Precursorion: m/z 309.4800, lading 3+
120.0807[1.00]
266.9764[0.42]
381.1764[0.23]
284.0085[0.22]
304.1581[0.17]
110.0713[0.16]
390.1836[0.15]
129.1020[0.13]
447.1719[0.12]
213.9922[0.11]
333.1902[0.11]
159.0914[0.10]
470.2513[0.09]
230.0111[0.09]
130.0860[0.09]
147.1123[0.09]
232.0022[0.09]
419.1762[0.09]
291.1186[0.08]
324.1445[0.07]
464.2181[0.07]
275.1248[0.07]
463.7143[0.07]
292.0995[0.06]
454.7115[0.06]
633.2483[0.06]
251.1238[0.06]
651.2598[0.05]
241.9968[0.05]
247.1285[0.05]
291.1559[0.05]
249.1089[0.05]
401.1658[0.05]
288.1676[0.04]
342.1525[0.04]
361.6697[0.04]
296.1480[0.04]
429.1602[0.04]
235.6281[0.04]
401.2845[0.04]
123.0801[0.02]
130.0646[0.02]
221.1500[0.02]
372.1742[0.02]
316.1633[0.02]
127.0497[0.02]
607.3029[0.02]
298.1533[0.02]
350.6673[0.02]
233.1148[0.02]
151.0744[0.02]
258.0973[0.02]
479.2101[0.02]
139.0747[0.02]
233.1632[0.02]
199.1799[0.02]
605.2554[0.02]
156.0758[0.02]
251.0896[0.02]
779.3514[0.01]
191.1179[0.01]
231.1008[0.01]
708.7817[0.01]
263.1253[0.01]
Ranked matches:
1) FGDHHWK [secure, 99%]
Modifications: none
Elemental formula: C44H55N13O10
Theoretical neutral mass: 925.4195 Da
Error: -1.4 ppm
Bond coverage: 6 of 6
From protein: Tetratricopeptide repeat protein 23-like (TTC23L, Q6PF05)
Location: 104-110
Protein's organism: Homo sapiens
Measured neutral mass: 925.418 Da
Interpreted peaks: 110.0713: H immonium, 120.0807: F immonium, 129.1020: y1-H2O, 130.0860: y1-NH3, 147.1123: y1, 159.0914: W immonium, 235.6281: y3²⁺, 247.1285: internal HH-CO, 275.1248: internal HH, 296.1480: internal HW-CO, 304.1581: y4²⁺, 316.1633: y2-NH3, 324.1445: internal HW, 333.1902: y2, 361.6697: y5²⁺, 381.1764: y6-H2O²⁺, 390.1836: y6²⁺, 447.1719: internal GDHH, 463.7143: precursor²⁺, 464.2181: precursor²⁺+i, 470.2513: y3, 607.3029: y4, 779.3514: y6

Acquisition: Taxonomy: Homo sapiens. For these spectra the fragmentation method was HCD.